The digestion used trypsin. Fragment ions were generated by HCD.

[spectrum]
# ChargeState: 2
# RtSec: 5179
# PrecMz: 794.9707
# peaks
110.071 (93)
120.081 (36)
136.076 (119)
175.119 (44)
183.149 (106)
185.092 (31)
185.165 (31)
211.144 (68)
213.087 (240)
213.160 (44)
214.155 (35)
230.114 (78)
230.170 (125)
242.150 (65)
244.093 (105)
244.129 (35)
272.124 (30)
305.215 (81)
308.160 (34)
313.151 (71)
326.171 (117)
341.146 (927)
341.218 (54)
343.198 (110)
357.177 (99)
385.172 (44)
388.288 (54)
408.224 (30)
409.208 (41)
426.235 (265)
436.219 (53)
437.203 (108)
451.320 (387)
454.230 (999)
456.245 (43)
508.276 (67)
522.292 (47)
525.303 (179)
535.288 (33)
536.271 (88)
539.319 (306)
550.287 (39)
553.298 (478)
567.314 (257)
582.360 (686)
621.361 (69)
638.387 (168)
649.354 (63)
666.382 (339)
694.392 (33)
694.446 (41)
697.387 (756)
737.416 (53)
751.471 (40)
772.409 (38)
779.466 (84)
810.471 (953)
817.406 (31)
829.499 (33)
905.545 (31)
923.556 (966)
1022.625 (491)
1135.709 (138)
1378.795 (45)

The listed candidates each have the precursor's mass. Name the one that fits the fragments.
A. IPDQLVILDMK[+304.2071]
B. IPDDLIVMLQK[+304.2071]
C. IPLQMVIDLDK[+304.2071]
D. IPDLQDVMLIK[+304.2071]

A fits best.

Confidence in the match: high, 99%
Matched peaks: 183.149 -> a2, 185.092 -> internal PD-CO, 185.165 -> internal LV-CO, 211.144 -> b2, 213.087 -> internal PD, 213.160 -> internal LV, 214.155 -> internal QL-CO, 242.150 -> internal QL, 244.093 -> internal DQ, 305.215 -> tag ion, 308.160 -> b3-H2O, 326.171 -> b3, 341.146 -> internal PDQ, 341.218 -> internal QLV, 357.177 -> internal DQL, 426.235 -> a4, 436.219 -> b4-H2O, 437.203 -> b4-NH3, 451.320 -> y1, 454.230 -> b4, 456.245 -> internal DQLV, 539.319 -> a5, 550.287 -> b5-NH3, 553.298 -> internal PDQLV, 567.314 -> b5, 582.360 -> y2, 638.387 -> a6, 649.354 -> b6-NH3, 666.382 -> b6, 697.387 -> y3, 751.471 -> a7, 779.466 -> b7, 810.471 -> y4, 905.545 -> y5-H2O, 923.556 -> y5, 1022.625 -> y6, 1135.709 -> y7, 1378.795 -> y9